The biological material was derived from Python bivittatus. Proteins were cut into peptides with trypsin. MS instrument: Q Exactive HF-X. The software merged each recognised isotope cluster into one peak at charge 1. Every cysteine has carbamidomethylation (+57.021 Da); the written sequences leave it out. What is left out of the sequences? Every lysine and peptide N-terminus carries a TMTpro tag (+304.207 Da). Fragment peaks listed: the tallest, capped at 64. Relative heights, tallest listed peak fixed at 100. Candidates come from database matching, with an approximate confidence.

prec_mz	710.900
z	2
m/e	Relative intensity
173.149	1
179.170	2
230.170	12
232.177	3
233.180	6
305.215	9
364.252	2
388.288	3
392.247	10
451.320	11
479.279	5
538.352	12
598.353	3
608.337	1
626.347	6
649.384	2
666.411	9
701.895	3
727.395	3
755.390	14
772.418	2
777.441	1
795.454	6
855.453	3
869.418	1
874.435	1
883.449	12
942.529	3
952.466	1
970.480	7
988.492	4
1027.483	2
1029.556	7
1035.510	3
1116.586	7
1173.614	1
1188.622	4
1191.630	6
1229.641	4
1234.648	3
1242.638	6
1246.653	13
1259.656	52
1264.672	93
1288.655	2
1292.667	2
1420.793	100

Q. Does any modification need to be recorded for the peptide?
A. No, none to report.

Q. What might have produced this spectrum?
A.
#1 SSFEQSK [99%]

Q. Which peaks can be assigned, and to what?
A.
  305.215 intact tag
  364.252 a1+
  392.247 b1+
  451.320 y1+
  479.279 b2+
  538.352 y2+
  598.353 a3+
  608.337 b3-H2O+
  626.347 b3+
  649.384 y3-NH3+
  666.411 y3+
  701.895 prec-H2O++
  727.395 a4+
  755.390 b4+
  777.441 y4-H2O+
  795.454 y4+
  855.453 a5+
  883.449 b5+
  942.529 y5+
  952.466 b6-H2O+
  970.480 b6+
  1029.556 y6+
  1420.793 prec+

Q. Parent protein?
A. Pleckstrin homology domain-containing family A member 6 (PLEKHA6, A0A9F5IS43), residues 898 to 904.

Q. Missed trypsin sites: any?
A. None present.